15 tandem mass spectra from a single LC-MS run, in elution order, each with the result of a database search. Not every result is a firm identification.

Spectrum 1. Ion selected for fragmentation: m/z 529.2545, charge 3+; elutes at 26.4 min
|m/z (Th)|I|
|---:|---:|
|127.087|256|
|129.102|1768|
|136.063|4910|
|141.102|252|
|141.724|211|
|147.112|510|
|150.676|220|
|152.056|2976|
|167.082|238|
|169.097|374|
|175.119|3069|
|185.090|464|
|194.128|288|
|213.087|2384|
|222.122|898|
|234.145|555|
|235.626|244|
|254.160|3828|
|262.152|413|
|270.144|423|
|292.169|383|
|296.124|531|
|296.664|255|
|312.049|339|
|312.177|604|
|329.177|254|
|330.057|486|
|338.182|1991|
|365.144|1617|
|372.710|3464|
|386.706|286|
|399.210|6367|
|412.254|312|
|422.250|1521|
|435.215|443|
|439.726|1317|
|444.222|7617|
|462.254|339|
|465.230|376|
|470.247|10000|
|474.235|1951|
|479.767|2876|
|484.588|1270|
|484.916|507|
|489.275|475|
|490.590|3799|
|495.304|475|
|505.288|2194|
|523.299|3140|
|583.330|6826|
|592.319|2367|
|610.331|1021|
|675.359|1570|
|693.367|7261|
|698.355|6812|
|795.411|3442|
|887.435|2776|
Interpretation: PRPATST(ph)PDLASHR
P(correct): 95%
Interpreted peaks: y4 = 470.247, b7-H3PO4 = 693.367, y5 = 583.330, y6 = 698.355, y3 = 399.210, b2 = 254.160, y7 = 795.411, b5 = 523.299, y1 = 175.119, int(PD) = 213.087, b6-H2O = 592.319, b5-H2O = 505.288, b4 = 422.250, y8-H3PO4^2 = 439.726, b6 = 610.331, y2 = 312.177, a5 = 495.304, int(PD-CO) = 185.090, int(PAT) = 270.144, b5^2 = 262.152, y5^2 = 292.169, int(PA) = 169.097, b6-H2O^2 = 296.664, int(PA-CO) = 141.102, y4^2 = 235.626

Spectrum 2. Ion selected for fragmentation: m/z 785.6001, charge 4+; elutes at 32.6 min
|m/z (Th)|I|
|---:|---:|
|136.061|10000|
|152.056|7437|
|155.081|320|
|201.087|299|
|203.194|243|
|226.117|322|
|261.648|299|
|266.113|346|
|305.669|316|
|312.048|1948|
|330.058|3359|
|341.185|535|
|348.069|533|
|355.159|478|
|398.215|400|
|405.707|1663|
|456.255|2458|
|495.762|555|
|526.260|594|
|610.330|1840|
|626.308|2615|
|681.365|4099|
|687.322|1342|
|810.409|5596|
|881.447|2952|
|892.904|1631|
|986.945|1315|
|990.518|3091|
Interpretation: RVAEPGAEATSSTGEESGS(ph)EHPPAVPMHNK
P(correct): 30%
Competing matches: RVAEPGAEATSSTGEES(ph)GSEHPPAVPMHNK - 30%; RVAEPGAEATS(ph)STGEESGSEHPPAVPMHNK - 15%; RVAEPGAEATSS(ph)TGEESGSEHPPAVPMHNK - 10%
Same sequence; the site is what is uncertain.
Interpreted peaks under the best match: b8 = 810.409, b7 = 681.365, y9 = 990.518, b9 = 881.447, y5 = 626.308, b4 = 456.255, b6 = 610.330, b8^2 = 405.707, y17-H3PO4^2 = 892.904, y19-H3PO4^2 = 986.945, b11-H2O^2 = 526.260, y9^2 = 495.762, b7^2 = 341.185, int(AEPG) = 355.159, y3 = 398.215, int(PGA) = 226.117, int(PG) = 155.081, b6^2 = 305.669, int(AE) = 201.087

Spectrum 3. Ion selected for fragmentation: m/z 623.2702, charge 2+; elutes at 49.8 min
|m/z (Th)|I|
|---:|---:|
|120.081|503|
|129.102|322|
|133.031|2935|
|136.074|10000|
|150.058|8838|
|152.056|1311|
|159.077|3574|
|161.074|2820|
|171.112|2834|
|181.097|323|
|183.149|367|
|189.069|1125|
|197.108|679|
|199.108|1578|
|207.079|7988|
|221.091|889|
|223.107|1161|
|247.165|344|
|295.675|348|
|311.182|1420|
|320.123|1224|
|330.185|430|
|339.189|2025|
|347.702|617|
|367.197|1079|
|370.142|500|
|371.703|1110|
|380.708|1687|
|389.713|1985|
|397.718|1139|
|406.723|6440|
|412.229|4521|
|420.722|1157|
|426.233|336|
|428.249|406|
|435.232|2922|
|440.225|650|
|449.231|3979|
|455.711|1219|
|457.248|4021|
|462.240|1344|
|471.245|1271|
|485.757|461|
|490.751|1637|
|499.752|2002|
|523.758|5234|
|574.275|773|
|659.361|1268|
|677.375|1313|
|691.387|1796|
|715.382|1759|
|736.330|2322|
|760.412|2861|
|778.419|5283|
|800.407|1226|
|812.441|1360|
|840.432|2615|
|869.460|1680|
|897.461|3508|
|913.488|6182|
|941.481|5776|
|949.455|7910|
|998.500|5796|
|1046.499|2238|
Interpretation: TPGRPLS(ph)SYGM
P(correct): 75%
Competing matches: TPGRPLSS(ph)YGM - 25%
Same sequence; the site is what is uncertain.
Interpreted peaks under the best match: Y immonium = 136.074, y1 = 150.058, y2 = 207.079, y9-H3PO4 = 949.455, b10-H3PO4 = 998.500, b9-H3PO4 = 941.481, b8-H3PO4 = 778.419, y10-H3PO4^2 = 523.758, b4 = 412.229, a2 = 171.112, y7-H3PO4 = 736.330, y10-H3PO4 = 1046.499, b10-H3PO4^2 = 499.752, b8-H3PO4^2 = 389.713, b7-H3PO4 = 691.387, b2 = 199.108, int(PGR) = 311.182, b9-H3PO4^2 = 471.245, y2-H2O = 189.069, int(YG) = 221.091, precursor-H3PO4^2 = 574.275, y3 = 370.142, b2-H2O = 181.097

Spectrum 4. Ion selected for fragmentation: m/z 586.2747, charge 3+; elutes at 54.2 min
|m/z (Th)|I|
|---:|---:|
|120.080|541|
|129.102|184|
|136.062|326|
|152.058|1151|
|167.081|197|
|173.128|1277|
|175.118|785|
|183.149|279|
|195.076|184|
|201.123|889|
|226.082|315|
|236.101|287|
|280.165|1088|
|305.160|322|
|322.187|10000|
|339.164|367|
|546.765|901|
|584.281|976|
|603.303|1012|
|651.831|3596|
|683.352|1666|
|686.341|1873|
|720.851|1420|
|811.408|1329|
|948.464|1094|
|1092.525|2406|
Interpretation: ISSS(ph)PLGSHQVFDFR
P(correct): 95%
Peptide ends: one end was not made by the enzyme
Interpreted peaks: y2 = 322.187, y11^2 = 651.831, y9 = 1092.525, y12-H3PO4^2 = 686.341, y5 = 683.352, y6 = 811.408, a2 = 173.128, y7 = 948.464, y10^2 = 603.303, y4 = 584.281, y9^2 = 546.765, b2 = 201.123, y1 = 175.118, F immonium = 120.080, y2-NH3 = 305.160

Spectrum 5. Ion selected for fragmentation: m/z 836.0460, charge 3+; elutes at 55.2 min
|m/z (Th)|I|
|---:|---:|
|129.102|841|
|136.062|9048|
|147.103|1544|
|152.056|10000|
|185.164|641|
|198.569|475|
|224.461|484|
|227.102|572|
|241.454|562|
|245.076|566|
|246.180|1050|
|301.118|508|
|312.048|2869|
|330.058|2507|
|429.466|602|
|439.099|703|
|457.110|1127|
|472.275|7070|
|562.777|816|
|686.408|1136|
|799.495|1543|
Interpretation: LSS(ph)LHGDDQDSEDEVLTIPEVK
P(correct): 20%
Competing matches: LS(ph)SLHGDDQDSEDEVLTIPEVK - 20%; LSSLHGDDQDS(ph)EDEVLTIPEVK - 20%
Same sequence; the site is what is uncertain.
Interpreted peaks under the best match: y4 = 472.275, y7 = 799.495, y6 = 686.408, y2 = 246.180, y1-H2O = 129.102

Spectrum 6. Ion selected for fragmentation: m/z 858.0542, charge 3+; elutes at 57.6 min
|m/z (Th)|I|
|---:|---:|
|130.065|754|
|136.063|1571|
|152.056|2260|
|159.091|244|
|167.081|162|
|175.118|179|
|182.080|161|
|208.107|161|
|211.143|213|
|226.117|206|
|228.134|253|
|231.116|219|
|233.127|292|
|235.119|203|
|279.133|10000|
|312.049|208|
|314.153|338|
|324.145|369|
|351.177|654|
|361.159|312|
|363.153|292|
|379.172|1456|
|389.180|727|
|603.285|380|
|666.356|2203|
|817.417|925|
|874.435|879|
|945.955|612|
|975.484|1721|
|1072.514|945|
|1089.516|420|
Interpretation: GPSHPLDLGTSS(ph)PNTSQIHWTPY
P(correct): 45%
Competing matches: GPSHPLDLGTSSPNTS(ph)QIHWTPY - 15%; GPSHPLDLGTS(ph)SPNTSQIHWTPY - 10%; GPSHPLDLGTSSPNTSQIHWT(ph)PY - 10%
Same sequence; the site is what is uncertain.
Interpreted peaks under the best match: y2 = 279.133, b10 = 975.484, b4 = 379.172, b8 = 817.417, b9 = 874.435, a4 = 351.177, int(HW) = 324.145, b4-H2O = 361.159, W immonium = 159.091, int(PL) = 211.143, int(HP) = 235.119, y1 = 182.080

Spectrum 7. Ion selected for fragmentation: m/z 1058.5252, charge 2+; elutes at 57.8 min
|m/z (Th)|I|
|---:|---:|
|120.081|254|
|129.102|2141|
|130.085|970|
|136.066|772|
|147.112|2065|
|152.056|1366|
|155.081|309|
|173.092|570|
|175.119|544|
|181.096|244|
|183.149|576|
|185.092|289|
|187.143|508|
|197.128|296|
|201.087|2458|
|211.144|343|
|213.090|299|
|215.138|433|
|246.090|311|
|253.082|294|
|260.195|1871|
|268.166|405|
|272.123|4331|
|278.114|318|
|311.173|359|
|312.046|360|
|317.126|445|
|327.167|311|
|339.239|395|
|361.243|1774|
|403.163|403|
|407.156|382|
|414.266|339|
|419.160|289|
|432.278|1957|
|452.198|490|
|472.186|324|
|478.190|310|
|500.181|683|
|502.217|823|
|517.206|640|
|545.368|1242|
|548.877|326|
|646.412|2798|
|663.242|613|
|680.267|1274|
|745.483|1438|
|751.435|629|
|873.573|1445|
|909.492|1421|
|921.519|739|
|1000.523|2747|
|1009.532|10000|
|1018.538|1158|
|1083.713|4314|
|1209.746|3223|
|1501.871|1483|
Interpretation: AEAMNYEGS(ph)PIKVTLATLK
P(correct): 99%
Peptide ends: one end was not made by the enzyme
Interpreted peaks: precursor-H3PO4^2 = 1009.532, b3 = 272.123, y10 = 1083.713, y12-H3PO4 = 1209.746, y6 = 646.412, b2 = 201.087, y1-H2O = 129.102, y1 = 147.112, y4 = 432.278, y2 = 260.195, y3 = 361.243, y14-H3PO4 = 1501.871, y8 = 873.573, y7 = 745.483, y17-H3PO4^2 = 909.492, b6 = 680.267, y5 = 545.368, y1-NH3 = 130.085, b5-NH3 = 500.181, b5 = 517.206, y14-H3PO4^2 = 751.435, b6-NH3 = 663.242, int(PI-CO) = 183.149, a2 = 173.092, int(TL-CO) = 187.143, int(AMN) = 317.126, int(TL) = 215.138, b4 = 403.163, int(PIK) = 339.239, int(NYE) = 407.156, int(PI) = 211.144, y4-H2O = 414.266, int(NY) = 278.114, int(MN) = 246.090, int(TL-H2O) = 197.128

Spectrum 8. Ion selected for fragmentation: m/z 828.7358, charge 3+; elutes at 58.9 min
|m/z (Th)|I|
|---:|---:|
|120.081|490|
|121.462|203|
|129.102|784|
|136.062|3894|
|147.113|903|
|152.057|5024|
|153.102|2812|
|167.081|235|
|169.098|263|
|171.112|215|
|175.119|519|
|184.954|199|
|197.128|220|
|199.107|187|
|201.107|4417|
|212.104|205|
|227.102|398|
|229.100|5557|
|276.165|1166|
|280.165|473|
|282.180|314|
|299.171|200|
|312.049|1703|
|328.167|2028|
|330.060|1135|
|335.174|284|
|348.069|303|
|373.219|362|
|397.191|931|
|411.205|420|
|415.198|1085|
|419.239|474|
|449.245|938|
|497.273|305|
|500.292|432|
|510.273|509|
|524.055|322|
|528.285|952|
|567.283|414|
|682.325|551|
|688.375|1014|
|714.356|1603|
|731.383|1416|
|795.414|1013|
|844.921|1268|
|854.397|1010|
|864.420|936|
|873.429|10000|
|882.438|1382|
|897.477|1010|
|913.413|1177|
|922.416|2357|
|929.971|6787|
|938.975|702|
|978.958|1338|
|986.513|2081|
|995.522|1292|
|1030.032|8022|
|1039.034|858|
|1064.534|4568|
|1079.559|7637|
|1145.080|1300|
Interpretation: PMVSLLGSGRPTGS(ph)PLSAEFSGTR
P(correct): 90%
Competing matches: PMVSLLGSGRPT(ph)GSPLSAEFSGTR - 5%
Same sequence; the site is what is uncertain.
Interpreted peaks under the best match: y18-H3PO4^2 = 873.429, y21-H3PO4^2 = 1030.032, y22-H3PO4^2 = 1079.559, y19-H3PO4^2 = 929.971, b2 = 229.100, y10 = 1064.534, a2 = 201.107, y18^2 = 922.416, y20-H3PO4^2 = 986.513, b3 = 328.167, y19^2 = 978.958, y23-H3PO4^2 = 1145.080, y17-H3PO4^2 = 844.921, y18-H2O^2 = 913.413, y2 = 276.165, b4 = 415.198, y8 = 854.397, b5 = 528.285, b4-H2O = 397.191, y1 = 175.119, b5-H2O = 510.273, F immonium = 120.081, y5 = 567.283, int(LG) = 171.112, int(PT) = 199.107

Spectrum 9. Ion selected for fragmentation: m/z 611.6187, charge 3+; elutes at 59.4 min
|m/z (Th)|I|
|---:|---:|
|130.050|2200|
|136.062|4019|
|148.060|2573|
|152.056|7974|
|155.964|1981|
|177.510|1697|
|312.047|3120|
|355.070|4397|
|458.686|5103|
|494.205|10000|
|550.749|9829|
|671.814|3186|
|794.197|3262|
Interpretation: RGSS(ph)PDVHALLEITEE
P(correct): 70%
Competing matches: RGS(ph)SPDVHALLEITEE - 15%
Same sequence; the site is what is uncertain.
Interpreted peaks under the best match: b9^2 = 494.205, b10^2 = 550.749, b8^2 = 458.686, b12^2 = 671.814, y1 = 148.060, y1-H2O = 130.050

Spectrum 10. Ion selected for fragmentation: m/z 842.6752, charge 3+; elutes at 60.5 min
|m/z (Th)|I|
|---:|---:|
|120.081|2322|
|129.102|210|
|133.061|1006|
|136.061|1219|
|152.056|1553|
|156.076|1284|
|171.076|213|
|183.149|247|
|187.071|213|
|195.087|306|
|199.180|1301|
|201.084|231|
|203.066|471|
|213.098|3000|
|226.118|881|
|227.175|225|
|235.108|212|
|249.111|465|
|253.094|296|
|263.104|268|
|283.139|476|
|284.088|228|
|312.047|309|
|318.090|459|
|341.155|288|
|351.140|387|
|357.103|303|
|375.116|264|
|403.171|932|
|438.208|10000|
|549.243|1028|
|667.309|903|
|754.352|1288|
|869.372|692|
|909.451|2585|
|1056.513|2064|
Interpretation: LLS(ph)VHDFDFEGDSDDSTQPQGH
P(correct): 85%
Peptide ends: one end was not made by the enzyme
Interpreted peaks: y4 = 438.208, y2 = 213.098, b8-H3PO4 = 909.451, F immonium = 120.081, b9-H3PO4 = 1056.513, a2 = 199.180, y7 = 754.352, y1 = 156.076, y5-NH3 = 549.243, y6 = 667.309, int(QP) = 226.118, y8 = 869.372, int(PQG) = 283.139, int(DS) = 203.066, int(DSD) = 318.090, y2-H2O = 195.087, int(HD) = 253.094, y3 = 341.155, int(DF) = 263.104, int(GDSD) = 375.116, b2 = 227.175, int(EG) = 187.071, int(DF-CO) = 235.108

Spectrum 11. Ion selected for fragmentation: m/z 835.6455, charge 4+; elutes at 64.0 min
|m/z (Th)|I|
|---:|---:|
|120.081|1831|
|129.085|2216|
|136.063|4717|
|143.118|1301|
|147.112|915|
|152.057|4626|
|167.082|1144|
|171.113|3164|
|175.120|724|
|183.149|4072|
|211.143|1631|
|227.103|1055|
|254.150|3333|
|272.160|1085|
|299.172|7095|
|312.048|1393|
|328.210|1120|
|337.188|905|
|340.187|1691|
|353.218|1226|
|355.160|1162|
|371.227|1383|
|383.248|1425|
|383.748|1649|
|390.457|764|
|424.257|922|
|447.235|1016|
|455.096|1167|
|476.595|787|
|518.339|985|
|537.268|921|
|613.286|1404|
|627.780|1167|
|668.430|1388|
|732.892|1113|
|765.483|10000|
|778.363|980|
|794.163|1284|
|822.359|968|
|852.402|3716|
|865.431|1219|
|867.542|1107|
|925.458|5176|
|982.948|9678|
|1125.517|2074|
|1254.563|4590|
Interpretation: GLQLPS(ph)PTATSQLPLESDAVEC(cam)LNYQHYK
P(correct): 60%
Competing matches: GLQLPSPTATS(ph)QLPLESDAVEC(cam)LNYQHYK - 10%; GLQLPSPTATSQLPLES(ph)DAVEC(cam)LNYQHYK - 10%; GLQLPSPT(ph)ATSQLPLESDAVEC(cam)LNYQHYK - 5%
Same sequence; the site is what is uncertain.
Interpreted peaks under the best match: b3 = 299.172, y9 = 1254.563, y6 = 852.402, b2 = 171.113, y8 = 1125.517, int(PLE) = 340.187, int(PLESDA) = 613.286, a2 = 143.118, y9^2 = 627.780, y3 = 447.235, y1 = 147.112

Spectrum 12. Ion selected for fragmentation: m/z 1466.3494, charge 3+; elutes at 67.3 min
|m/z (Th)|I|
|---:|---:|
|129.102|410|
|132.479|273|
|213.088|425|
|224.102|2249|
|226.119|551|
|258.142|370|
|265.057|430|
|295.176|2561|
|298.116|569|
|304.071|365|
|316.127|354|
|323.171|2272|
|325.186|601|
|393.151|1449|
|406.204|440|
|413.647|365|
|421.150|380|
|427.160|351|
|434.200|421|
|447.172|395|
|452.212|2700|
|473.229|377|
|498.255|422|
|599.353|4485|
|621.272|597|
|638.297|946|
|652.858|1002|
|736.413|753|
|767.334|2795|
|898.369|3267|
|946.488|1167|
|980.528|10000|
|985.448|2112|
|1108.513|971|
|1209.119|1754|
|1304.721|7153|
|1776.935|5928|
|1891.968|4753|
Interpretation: S(ph)PGVEWEMPLATDSPTSDPTEVVN(deam)GISSQPQVPFHPNLQK
P(correct): 90%
Interpreted peaks: y8 = 980.528, y11 = 1304.721, y16 = 1776.935, y17 = 1891.968, y5 = 599.353, b8-H3PO4 = 898.369, b7-H3PO4 = 767.334, b5-H3PO4 = 452.212, b4-H3PO4 = 323.171, b3-H3PO4 = 224.102, y22^2 = 1209.119, a4 = 393.151, y17^2 = 946.488, y11^2 = 652.858, b10-H3PO4 = 1108.513, b6-H3PO4 = 638.297, y6 = 736.413, int(PQV) = 325.186, int(EW-H2O) = 298.116, int(QP) = 226.119, b2 = 265.057, int(DP) = 213.088, int(PLATD) = 498.255, y1-H2O = 129.102, int(WEM) = 447.172, b4 = 421.150, y2-NH3 = 258.142, b3-H2O = 304.071, int(EW) = 316.127

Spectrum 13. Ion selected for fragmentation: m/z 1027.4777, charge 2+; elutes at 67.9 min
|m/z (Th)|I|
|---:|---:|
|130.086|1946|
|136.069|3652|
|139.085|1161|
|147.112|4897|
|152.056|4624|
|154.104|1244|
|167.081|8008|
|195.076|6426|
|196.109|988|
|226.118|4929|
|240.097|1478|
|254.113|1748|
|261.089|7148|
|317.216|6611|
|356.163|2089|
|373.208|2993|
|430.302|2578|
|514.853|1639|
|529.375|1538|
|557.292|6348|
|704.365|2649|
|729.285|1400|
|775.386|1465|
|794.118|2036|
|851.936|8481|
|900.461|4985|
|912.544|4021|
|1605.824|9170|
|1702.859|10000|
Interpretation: SS(ph)PPPADVSTFLAFPSPEK
P(correct): 50%
Competing matches: S(ph)SPPPADVSTFLAFPSPEK - 40%
Same sequence; the site is what is uncertain.
Interpreted peaks under the best match: y16 = 1702.859, y15 = 1605.824, y16^2 = 851.936, y5 = 557.292, y17^2 = 900.461, y1 = 147.112, y3 = 373.208, y6 = 704.365, y1-NH3 = 130.086, b3-H3PO4 = 254.113

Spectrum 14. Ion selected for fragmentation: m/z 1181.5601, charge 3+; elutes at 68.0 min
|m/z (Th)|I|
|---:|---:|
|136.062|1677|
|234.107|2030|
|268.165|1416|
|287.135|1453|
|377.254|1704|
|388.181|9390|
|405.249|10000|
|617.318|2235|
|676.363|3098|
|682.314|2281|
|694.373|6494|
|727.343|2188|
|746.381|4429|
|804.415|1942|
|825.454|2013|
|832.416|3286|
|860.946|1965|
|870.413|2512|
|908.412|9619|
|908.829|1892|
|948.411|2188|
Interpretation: SPEPLGLPQSQSAQALTPPPIPNGSAPEGPAS(ph)PGSQ at M+1
P(correct): 45%
Competing matches: SPEPLGLPQSQSAQALT(ph)PPPIPN(deam)GSAPEGPASPGSQ - 10%
Interpreted peaks under the best match: int(PPPI) = 405.249, y10-H3PO4 = 908.412, y4 = 388.181, b7 = 694.373, b7-H2O = 676.363, y8-H3PO4 = 682.314, y2 = 234.107, int(QSA) = 287.135, int(PLG) = 268.165

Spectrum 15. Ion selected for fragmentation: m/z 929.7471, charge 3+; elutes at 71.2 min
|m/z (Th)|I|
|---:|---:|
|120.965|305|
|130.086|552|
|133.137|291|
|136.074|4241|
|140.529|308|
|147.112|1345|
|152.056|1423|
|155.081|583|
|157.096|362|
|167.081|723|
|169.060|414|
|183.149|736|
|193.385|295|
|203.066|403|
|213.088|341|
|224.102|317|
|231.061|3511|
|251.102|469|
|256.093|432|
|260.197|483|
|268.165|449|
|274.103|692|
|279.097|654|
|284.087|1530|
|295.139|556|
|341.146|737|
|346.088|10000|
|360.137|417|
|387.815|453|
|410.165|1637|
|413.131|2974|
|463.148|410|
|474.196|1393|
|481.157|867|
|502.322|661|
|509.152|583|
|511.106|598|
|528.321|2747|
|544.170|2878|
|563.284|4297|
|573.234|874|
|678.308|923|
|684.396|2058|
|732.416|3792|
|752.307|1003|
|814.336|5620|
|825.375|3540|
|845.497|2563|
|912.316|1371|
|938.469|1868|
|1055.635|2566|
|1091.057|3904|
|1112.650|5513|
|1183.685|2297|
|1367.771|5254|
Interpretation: DDDYPGSYS(ph)PQDPSAGPLLTEELIK
P(correct): 80%
Competing matches: DDDYPGS(ph)YSPQDPSAGPLLTEELIK - 15%
Same sequence; the site is what is uncertain.
Interpreted peaks under the best match: b3 = 346.088, y10 = 1112.650, y13 = 1367.771, Y immonium = 136.074, y21-H3PO4^2 = 1091.057, y6 = 732.416, b2 = 231.061, y9^2 = 528.321, y9 = 1055.635, y7 = 845.497, y11 = 1183.685, y13^2 = 684.396, y1 = 147.112, a4 = 481.157, int(PQD) = 341.146, y4 = 502.322, int(DY) = 279.097, int(PG) = 155.081, b4 = 509.152, y1-NH3 = 130.086, y2 = 260.197, int(SY) = 251.102, int(GPL) = 268.165, int(TEE) = 360.137, a2 = 203.066, int(DP) = 213.088

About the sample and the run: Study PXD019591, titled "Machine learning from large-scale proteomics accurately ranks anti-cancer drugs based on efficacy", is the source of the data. Taxon: Homo sapiens. Recorded for this sample: material: cancer cell line. Protease for the digest: trypsin. MS/MS acquired on Q Exactive Plus.